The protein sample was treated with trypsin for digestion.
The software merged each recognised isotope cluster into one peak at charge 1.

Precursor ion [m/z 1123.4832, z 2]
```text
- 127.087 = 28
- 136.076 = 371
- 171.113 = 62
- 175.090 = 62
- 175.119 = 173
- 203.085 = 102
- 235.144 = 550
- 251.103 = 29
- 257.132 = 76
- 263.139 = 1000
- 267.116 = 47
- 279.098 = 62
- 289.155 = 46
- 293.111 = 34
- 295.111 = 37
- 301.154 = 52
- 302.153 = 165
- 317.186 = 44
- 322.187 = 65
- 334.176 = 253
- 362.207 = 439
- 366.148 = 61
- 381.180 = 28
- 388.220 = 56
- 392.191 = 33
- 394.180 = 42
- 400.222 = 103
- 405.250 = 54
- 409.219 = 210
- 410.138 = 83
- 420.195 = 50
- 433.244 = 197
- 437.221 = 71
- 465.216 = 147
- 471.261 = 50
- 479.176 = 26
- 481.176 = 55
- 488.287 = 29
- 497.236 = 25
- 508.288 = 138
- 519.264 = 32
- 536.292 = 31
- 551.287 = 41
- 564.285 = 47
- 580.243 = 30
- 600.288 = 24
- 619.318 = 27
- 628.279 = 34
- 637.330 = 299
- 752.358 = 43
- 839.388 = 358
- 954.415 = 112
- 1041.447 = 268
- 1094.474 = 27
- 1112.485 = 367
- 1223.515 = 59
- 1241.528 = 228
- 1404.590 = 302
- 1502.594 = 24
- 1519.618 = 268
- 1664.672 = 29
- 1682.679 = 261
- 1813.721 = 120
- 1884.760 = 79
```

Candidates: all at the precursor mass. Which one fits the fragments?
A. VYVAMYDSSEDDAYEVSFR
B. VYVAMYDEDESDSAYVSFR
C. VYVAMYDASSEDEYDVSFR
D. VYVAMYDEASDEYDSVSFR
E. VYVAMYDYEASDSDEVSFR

VYVAMYDYEASDSDEVSFR, listed as E.

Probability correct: 99%
Interpreted peaks: b2 = 263.14; a2 = 235.14; b3 = 362.21; imm Y = 136.08; y10 = 1112.49; y7 = 839.39; y12 = 1404.59; y5 = 637.33; y9 = 1041.45; y13 = 1519.62; y14 = 1682.68; YVA internal = 334.18; y11 = 1241.53; y3 = 409.22; b4 = 433.24; y1 = 175.12; VAM internal = 302.15; YVAM internal = 465.22; y4 = 508.29; y15 = 1813.72; y8 = 954.42; AM internal = 203.09; MYD internal = 410.14; y16 = 1884.76; y2 = 322.19; AM-CO internal = 175.09; VA internal = 171.11; YD internal = 279.10; AMY internal = 366.15; y11-H2O = 1223.52; AMYD internal = 481.18; a4 = 405.25; MY-CO internal = 267.12; b5 = 564.29; y6 = 752.36; MY internal = 295.11; YE internal = 293.11; y3-NH3 = 392.19; a5 = 536.29; YD-CO internal = 251.10; y14-H2O = 1664.67; y5-H2O = 619.32; y10-H2O = 1094.47; DYEA internal = 479.18; y13-NH3 = 1502.59